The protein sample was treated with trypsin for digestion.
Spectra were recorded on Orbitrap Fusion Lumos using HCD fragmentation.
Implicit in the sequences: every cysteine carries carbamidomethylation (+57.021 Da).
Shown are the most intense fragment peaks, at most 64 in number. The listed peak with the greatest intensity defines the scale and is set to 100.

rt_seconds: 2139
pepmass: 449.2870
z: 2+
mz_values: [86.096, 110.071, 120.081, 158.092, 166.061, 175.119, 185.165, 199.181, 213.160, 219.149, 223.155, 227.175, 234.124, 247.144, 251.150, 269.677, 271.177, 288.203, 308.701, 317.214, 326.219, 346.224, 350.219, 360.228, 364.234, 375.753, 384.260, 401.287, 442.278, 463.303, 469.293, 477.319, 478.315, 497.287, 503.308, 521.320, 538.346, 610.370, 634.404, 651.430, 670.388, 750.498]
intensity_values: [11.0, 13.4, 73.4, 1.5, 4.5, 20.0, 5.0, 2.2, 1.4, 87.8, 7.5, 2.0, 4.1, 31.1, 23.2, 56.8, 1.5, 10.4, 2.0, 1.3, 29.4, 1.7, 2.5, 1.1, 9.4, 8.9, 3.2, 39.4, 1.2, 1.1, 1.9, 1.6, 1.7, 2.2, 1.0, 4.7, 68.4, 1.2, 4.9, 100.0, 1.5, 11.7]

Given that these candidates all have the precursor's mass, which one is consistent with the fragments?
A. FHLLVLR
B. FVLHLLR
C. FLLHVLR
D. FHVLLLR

(B)
Matched b and y ions stand at 5 for A, 13 for B, 5 for C and 7 for D.

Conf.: 99%
Interpreted peaks: 86.10 [immonium L/I], 110.07 [immonium H], 120.08 [immonium F], 158.09 [y1-NH3], 175.12 [y1], 185.17 [internal VL-CO], 199.18 [internal LL-CO], 213.16 [internal VL], 219.15 [a2], 223.16 [internal LH-CO], 227.18 [internal LL], 247.14 [b2], 251.15 [internal LH], 269.68 [y4(2+)], 271.18 [y2-NH3], 288.20 [y2], 326.22 [y5(2+)], 350.22 [internal VLH], 360.23 [b3], 364.23 [internal LHL], 375.75 [y6(2+)], 384.26 [y3-NH3], 401.29 [y3], 463.30 [internal VLHL], 469.29 [a4], 477.32 [internal LHLL], 497.29 [b4], 521.32 [y4-NH3], 538.35 [y4], 610.37 [b5], 634.40 [y5-NH3], 651.43 [y5], 750.50 [y6]